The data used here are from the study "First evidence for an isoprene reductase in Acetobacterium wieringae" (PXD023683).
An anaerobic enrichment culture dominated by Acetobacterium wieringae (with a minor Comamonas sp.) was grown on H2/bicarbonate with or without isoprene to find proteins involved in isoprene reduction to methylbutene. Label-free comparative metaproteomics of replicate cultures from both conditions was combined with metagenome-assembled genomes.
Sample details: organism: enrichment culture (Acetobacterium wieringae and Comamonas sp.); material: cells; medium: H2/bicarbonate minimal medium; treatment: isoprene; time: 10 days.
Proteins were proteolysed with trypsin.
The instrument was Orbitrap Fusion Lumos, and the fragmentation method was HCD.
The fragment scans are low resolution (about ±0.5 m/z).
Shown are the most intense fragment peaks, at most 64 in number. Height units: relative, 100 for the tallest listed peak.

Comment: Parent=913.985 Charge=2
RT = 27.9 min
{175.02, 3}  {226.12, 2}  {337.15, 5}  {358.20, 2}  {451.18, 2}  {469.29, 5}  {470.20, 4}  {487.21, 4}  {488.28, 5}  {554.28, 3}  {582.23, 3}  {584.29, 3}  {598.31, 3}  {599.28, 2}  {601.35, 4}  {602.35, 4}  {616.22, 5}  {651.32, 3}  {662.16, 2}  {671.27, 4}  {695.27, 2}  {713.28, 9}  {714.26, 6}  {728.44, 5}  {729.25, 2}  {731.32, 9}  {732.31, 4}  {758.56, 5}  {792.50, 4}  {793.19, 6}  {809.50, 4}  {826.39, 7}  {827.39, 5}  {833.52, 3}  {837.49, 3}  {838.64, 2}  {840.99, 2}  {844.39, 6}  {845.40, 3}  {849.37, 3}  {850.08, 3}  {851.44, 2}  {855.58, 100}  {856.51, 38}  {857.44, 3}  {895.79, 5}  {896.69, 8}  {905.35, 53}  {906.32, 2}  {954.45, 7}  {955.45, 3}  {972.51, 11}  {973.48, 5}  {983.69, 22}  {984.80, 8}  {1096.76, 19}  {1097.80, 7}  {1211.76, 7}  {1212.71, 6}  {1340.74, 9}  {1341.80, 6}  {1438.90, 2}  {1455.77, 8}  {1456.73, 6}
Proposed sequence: ENKDEDLKPGVNTLVR (99%)
Modifications: none; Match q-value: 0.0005; Neutral mass: 1825.955 Da
What each peak is: 175.02 = y1, 226.12 = b2-H2O, 469.29 = b4-H2O, 487.21 = b4, 488.28 = y4, 598.31 = b5-H2O, 602.35 = y5, 616.22 = b5, 713.28 = b6-H2O, 728.44 = y13^2, 731.32 = b6, 732.31 = b6 isotope, 758.56 = y7, 792.50 = y14^2, 826.39 = b7-H2O, 837.49 = y8-H2O, 844.39 = b7, 845.40 = b7 isotope, 855.58 = y8, 856.51 = y8 isotope, 905.35 = p-H2O^2, 954.45 = b8-H2O, 972.51 = b8, 973.48 = b8 isotope, 983.69 = y9, 984.80 = y9 isotope, 1096.76 = y10, 1097.80 = y10 isotope, 1211.76 = y11, 1212.71 = y11 isotope, 1340.74 = y12, 1341.80 = y12 isotope, 1455.77 = y13, 1456.73 = y13 isotope